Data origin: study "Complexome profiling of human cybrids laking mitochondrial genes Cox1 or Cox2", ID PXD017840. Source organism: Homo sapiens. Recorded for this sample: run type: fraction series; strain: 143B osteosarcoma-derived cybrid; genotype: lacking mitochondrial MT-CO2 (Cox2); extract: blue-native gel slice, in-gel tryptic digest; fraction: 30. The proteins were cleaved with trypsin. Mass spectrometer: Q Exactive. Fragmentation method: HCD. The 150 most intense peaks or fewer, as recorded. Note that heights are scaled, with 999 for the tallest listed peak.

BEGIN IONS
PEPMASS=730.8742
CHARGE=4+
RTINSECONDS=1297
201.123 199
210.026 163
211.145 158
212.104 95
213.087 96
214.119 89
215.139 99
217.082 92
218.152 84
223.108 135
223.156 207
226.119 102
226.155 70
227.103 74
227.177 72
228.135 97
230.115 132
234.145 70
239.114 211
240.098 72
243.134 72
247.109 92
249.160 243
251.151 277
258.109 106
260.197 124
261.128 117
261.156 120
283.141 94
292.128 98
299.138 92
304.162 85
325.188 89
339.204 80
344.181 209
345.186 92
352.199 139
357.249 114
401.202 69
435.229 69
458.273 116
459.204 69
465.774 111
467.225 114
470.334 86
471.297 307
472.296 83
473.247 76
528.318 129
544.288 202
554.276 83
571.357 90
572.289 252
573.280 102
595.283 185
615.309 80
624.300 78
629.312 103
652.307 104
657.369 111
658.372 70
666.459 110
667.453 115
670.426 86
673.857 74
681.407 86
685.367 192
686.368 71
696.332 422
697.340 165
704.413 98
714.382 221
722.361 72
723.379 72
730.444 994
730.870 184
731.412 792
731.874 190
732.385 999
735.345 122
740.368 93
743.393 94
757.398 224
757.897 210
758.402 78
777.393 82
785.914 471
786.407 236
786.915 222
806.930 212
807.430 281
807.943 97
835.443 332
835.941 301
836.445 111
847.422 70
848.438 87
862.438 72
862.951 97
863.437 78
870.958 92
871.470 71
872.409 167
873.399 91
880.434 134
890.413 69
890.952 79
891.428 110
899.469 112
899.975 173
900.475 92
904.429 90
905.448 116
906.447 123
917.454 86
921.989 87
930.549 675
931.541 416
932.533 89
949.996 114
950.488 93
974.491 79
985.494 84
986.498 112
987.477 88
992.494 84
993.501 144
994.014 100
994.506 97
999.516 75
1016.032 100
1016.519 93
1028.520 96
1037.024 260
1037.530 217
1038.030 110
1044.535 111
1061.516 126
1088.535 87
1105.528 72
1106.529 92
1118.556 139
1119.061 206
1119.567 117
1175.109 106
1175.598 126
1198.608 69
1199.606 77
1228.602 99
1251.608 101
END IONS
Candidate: LGYTHLYSSTQVSVRPLQH(cam)TQYER
Posterior probability: 75%
Annotated peaks: 304.162 y2, 467.225 y3, 595.283 y4, 696.332 y5, 890.413 y6, 1228.602 y9, 785.914 y12^2+, 835.443 y13^2+, 899.469 y14^2+, 949.996 y15^2+, 993.501 y16^2+, 1037.024 y17^2+, 1118.556 y18^2+, 1175.109 y19^2+, 917.454 y22^3+, 435.229 b4, 572.289 b5, 685.367 b6, 848.438 b7, 1251.608 b11, 1016.032 b18^2+, 872.409 y6-H2O, 873.399 y6-NH3, 777.393 y12-NH3^2+, 890.952 y14-NH3^2+, 1028.520 y17-NH3^2+, 554.276 b5-H2O, 1105.528 b10-H2O, 544.288 a5, 657.369 a6, 730.870 p^4+, 339.204 int. PLQ, 352.199 int. THL, 658.372 a6 isotope, 686.368 b6 isotope, 697.340 y5 isotope, 835.941 y13^2+ isotope, 836.445 y13^2+ 2nd isotope, 899.975 y14^2+ isotope, 900.475 y14^2+ 2nd isotope, 1037.530 y17^2+ isotope, 1038.030 y17^2+ 2nd isotope, 1106.529 b10-H2O isotope, 1119.061 y18^2+ isotope, 1119.567 y18^2+ 2nd isotope